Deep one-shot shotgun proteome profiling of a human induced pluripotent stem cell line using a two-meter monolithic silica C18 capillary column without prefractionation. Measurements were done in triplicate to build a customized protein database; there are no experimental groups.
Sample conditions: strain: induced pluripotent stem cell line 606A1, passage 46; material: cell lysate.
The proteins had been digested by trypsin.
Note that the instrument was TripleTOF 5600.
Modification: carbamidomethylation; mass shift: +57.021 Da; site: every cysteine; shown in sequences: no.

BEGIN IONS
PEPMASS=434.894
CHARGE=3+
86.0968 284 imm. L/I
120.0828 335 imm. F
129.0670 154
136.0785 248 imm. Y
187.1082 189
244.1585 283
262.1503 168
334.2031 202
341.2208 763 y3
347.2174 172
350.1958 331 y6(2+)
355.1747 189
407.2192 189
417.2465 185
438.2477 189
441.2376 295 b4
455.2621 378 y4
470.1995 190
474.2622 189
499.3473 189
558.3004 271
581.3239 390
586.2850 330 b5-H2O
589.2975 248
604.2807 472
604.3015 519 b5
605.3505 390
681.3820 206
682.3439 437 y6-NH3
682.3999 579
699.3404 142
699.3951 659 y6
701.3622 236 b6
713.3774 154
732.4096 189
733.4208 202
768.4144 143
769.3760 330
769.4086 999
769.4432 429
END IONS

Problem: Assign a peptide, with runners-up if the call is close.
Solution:
#1 IPETYPFNPPK (0.98)

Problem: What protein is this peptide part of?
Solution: Ubiquitin-conjugating enzyme E2 K (UBE2K, P61086), residues 62 to 72.

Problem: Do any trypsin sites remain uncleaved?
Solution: No missed cleavages.